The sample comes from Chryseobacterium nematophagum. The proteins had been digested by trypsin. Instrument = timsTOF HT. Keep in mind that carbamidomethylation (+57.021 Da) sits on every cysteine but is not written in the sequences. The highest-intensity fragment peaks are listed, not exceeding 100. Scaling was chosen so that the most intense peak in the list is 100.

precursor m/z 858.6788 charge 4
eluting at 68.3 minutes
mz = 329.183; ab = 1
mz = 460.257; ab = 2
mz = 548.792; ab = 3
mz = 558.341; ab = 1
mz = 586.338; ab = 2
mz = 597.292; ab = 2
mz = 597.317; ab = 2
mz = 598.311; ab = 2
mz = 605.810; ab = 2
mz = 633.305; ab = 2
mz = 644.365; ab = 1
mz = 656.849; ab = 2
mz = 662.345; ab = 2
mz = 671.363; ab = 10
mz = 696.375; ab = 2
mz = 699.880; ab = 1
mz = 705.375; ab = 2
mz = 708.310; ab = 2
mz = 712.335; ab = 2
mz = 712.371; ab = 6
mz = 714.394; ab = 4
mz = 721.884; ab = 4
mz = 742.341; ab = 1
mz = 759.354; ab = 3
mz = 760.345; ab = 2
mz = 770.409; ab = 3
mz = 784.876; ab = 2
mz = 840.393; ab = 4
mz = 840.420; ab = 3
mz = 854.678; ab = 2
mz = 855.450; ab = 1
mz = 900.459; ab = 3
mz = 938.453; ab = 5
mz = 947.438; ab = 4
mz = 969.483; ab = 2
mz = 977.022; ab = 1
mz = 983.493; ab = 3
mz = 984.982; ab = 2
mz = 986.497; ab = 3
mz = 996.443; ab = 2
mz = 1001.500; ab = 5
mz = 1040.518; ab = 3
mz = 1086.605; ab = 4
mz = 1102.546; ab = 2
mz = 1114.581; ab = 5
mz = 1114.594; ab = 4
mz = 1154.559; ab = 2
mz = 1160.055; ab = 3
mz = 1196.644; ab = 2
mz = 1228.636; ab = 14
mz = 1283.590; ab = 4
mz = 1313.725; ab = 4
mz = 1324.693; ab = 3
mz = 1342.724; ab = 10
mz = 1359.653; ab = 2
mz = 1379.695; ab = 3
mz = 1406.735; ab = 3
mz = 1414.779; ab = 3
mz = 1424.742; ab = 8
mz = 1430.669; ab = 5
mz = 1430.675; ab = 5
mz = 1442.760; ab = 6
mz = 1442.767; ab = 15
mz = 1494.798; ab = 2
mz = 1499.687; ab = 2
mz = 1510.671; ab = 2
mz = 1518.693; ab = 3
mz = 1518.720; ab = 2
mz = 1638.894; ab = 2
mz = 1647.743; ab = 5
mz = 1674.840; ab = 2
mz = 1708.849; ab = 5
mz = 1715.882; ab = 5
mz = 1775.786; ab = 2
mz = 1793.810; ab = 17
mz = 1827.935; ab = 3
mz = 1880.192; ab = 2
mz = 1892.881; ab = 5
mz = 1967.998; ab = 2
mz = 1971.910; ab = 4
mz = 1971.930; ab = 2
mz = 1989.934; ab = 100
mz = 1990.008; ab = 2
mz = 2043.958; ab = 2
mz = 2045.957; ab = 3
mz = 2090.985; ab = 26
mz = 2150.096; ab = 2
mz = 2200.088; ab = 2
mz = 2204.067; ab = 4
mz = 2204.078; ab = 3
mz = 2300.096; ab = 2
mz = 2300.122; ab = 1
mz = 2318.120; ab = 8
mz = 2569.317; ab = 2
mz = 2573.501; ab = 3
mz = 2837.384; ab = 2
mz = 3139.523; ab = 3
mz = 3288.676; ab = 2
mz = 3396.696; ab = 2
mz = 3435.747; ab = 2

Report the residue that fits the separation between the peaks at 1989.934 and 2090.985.
The difference is 101.051, which corresponds to threonine (T), residue mass 101.048.

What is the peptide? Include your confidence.
* KFPNVQGETINLTPVFESFENTVQDHVEGR 99%

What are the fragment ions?
329.18 (internal TIN); 460.26 (y4); 548.79 (b10-18^2); 558.34 (a5); 586.34 (b5); 597.32 (y5); 605.81 (b11-18^2); 633.31 (y11-18^2); 671.36 (b12^2); 696.38 (b6-18); 712.34 (y6); 714.39 (b6); 721.88 (b13^2); 759.35 (y13^2); 770.41 (b14^2); 840.39 (y7); 900.46 (b8); 983.49 (b9-18); 1001.50 (b9); 1040.52 (y9); 1102.55 (y19^2); 1114.59 (b10); 1154.56 (y10); 1228.64 (b11); 1283.59 (y11); 1324.69 (b12-17); 1359.65 (y24^2); 1414.78 (a13); 1424.74 (b13-18); 1430.67 (y12); 1442.77 (b13); 1499.69 (y13-18); 1638.89 (b15); 1775.79 (y15-18); 1793.81 (y15); 1892.88 (y16); 1971.91 (y17-18); 1989.93 (y17); 2090.99 (y18); 2204.07 (y19); 2300.10 (y20-18); 2318.12 (y20); 3139.52 (y28-17)

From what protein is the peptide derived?
NH(3)-dependent NAD(+) synthetase (nadE, A0A3M7L9J0), residues 77 to 106.